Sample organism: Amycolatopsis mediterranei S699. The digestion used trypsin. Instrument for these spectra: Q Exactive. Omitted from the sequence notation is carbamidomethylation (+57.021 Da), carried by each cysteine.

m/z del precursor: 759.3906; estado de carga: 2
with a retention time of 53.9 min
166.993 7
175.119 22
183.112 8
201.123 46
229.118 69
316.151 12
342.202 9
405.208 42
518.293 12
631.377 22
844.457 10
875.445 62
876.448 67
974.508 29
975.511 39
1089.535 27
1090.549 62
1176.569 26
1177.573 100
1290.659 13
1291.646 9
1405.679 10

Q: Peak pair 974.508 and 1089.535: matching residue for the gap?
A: Observed 115.027, residue mass 115.027, matched to aspartate (D).

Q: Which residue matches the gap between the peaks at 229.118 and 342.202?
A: The residue mass of leucine or isoleucine (L/I) is 113.084, which matches the gap of 113.084.

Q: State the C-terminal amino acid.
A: R, that is, arginine.

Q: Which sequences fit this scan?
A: LDLSDVDELITER (almost certain, 99%)

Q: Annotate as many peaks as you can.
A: 175.119 -> y1 | 405.208 -> y3 | 518.293 -> y4 | 631.377 -> y5 | 875.445 -> y7 | 974.508 -> y8 | 1089.535 -> y9 | 1176.569 -> y10 | 229.118 -> b2 | 342.202 -> b3 | 201.123 -> a2 | 316.151 -> DLS internal | 876.448 -> y7 iso1